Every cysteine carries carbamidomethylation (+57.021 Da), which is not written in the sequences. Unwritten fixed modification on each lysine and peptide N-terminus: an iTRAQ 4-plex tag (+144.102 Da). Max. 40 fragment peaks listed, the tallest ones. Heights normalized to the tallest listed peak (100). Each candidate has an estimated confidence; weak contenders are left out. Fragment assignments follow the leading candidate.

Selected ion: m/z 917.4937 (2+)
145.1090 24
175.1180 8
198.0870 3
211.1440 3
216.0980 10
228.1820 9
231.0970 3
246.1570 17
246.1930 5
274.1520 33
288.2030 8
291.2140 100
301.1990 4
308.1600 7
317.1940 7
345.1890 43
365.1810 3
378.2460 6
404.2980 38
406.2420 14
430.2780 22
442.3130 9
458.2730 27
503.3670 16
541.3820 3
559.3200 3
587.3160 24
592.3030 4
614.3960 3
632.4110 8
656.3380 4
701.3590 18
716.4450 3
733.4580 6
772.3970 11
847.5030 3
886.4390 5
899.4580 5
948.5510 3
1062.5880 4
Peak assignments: 291.2140 (y1 +K) | 404.2980 (y2 +L) | 503.3670 (y3 +V) | 632.4110 (y4 +E) | 733.4580 (y5 +T) | 847.5030 (y6 +N) | 948.5510 (y7 +T) | 1062.5880 (y8 +N) | 274.1520 (b1 +E) | 345.1890 (b2 +A) | 458.2730 (b3 +L) | 587.3160 (b4 +E) | 701.3590 (b5 +N) | 772.3970 (b6 +A) | 886.4390 (b7 +N) | 614.3960 (y4-H2O) | 246.1570 (a1) | 317.1940 (a2) | 430.2780 (a3) | 559.3200 (a4) | 198.0870 (int(NT-H2O)) | 216.0980 (int(NT)) | 231.0970 (int(TE)) | 145.1090 (tag ion)
Ranking:
- EALENANTNTEVLK [0.99]
Modifications: only the fixed ones; Molecular formula: C72[13C]6H132N20[15N]2O28; Monoisotopic mass: 1832.9723 Da; Precursor error: +0.3 ppm; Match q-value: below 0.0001; Protein: Charged multivesicular body protein 4b (Chmp4b, Q9D8B3); Protein positions: 94-107; Residues whose order the peaks leave open: none

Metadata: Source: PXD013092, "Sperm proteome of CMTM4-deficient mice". The sample under study is from Mus musculus. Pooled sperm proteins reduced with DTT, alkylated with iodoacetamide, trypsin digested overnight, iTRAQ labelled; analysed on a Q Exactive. Conditions of this sample: material: sperm; itraq mix: Cmtm4 knockout and wild type. The proteins were cleaved with trypsin. The mass spectrometer was Q Exactive.